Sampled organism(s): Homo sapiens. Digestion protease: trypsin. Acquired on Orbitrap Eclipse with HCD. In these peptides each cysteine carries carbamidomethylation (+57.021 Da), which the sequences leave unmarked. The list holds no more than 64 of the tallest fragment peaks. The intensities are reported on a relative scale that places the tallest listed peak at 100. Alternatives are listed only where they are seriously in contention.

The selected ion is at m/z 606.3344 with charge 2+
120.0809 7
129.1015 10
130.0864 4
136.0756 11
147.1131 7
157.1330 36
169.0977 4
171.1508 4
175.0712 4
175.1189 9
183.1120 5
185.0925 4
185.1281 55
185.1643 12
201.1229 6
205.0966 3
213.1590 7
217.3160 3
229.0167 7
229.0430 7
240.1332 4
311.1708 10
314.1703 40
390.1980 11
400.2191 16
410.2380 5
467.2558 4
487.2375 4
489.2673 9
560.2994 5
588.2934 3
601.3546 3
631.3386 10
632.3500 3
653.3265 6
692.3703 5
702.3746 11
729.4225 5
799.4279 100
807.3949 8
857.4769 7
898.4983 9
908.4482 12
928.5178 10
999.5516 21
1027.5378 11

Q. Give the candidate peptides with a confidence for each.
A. ALEVPAAAVGGEK (prob. 99%)

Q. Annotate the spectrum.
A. 147.1131 -> y1+, 390.1980 -> y4+, 489.2673 -> y5+, 560.2994 -> y6+, 631.3386 -> y7+, 702.3746 -> y8+, 799.4279 -> y9+, 400.2191 -> y9++, 898.4983 -> y10+, 1027.5378 -> y11+, 185.1281 -> b2+, 314.1703 -> b3+, 129.1015 -> y1-H2O+, 130.0864 -> y1-NH3+, 157.1330 -> a2+, 169.0977 -> internal-PA, 240.1332 -> internal-PAA, 311.1708 -> internal-PAAA, 410.2380 -> internal-PAAAV

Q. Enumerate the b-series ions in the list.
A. b2 and b3.

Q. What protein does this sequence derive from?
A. Lethal(2) giant larvae protein homolog 1 (LLGL1, Q15334), residues 756 to 768.

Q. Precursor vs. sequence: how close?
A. The calculated m/z is 606.3352, so the error is -1.2 ppm.

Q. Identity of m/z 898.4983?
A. m/z 898.4983 = y10+; the last 10 residues (VPAAAVGGEK), charge 1+.